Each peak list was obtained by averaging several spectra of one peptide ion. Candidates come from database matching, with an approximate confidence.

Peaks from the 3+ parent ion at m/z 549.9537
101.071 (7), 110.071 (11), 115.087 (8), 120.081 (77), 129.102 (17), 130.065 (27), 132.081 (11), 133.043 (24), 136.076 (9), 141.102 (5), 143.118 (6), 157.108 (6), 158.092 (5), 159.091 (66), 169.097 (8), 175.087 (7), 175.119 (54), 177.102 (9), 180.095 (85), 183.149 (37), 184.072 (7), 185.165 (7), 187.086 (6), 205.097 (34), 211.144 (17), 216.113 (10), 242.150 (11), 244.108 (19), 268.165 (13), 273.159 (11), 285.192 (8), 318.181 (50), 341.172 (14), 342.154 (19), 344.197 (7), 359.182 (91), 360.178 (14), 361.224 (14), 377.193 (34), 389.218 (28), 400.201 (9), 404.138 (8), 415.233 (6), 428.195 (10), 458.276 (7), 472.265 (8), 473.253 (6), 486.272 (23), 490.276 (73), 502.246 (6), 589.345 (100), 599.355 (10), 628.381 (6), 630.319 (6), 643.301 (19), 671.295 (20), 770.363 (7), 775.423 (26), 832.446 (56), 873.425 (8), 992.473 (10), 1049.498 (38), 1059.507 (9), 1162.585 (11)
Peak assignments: Imm-F at 120.081 | Imm-C(cam) at 133.043 | AP-CO internal at 141.102 | y1-H2O at 157.108 | y1-NH3 at 158.092 | Imm-W at 159.091 | AP internal at 169.097 | y1 at 175.119 | a2 at 177.102 | PL-CO internal at 183.149 | b2-H2O at 187.086 | b2 at 205.097 | PL internal at 211.144 | GW-CO internal at 216.113 | GLA internal at 242.150 | GW internal at 244.108 | PLG internal at 268.165 | b3 at 318.181 | y2-H2O at 359.182 | a4 at 361.224 | y2 at 377.193 | b4 at 389.218 | C(+57.02)GW internal at 404.138 | VIW(+15.99) internal at 415.233 | PLGC(+57.02) internal at 428.195 | a5 at 458.276 | y3-H2O at 472.265 | y3-NH3 at 473.253 | b5 at 486.272 | y3 at 490.276 | y4 at 589.345 | b6 at 599.355 | y10^2 at 630.319 | PLGC(+57.02)GW internal at 671.295 | y5 at 775.423 | y6 at 832.446 | b9 at 873.425 | y7 at 992.473 | y8 at 1049.498 | b10 at 1059.507 | y9 at 1162.585
Candidate: FGLAPLGC(+57.02)GWVIW(+15.99)R
Certainty: high, 99%
Next best: none in contention
Calculated mass: 1646.8392 Da
Cleavages seen: 12 of 13
Order not fixed by the main ion series: F1-G2

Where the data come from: In terms of species, the sample is from Escherichia coli. Precursor fragmentation: HCD.